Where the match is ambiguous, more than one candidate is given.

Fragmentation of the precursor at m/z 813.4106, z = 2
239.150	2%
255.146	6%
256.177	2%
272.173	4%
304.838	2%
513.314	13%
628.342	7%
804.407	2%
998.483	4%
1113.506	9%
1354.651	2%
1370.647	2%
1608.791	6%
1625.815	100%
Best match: VRGHGGYVGDDQIPR - strong, 90%
Formula: C69H108N24O22 | Calculated monoisotopic mass: 1624.8070 Da | Error: -0.2 ppm | Share of listed intensity explained: 95% | Bond coverage: 4 of 14 | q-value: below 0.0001 | Protein: 1,4-dihydroxy-2-naphthoyl-CoA synthase (menB, P23966) | Species: Bacillus subtilis
Identified fragments: 272.173 [y2+], 513.314 [y4+], 628.342 [y5+], 1370.647 [y13+], 256.177 [b2+], 998.483 [b10+], 1113.506 [b11+], 1354.651 [b13+], 255.146 [y2-NH3+], 239.150 [b2-NH3+], 804.407 [prec-H2O++], 1625.815 [prec+]

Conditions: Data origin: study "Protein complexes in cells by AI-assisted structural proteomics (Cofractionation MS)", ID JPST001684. The origin of the sample is Bacillus subtilis subsp. subtilis str. 168. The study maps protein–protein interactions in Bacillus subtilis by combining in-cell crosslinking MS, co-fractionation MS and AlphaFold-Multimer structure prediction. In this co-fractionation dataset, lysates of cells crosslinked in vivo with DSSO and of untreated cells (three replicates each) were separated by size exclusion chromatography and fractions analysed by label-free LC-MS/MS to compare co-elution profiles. The sample: strain: 168. Digestion: trypsin. Instrument: Q Exactive.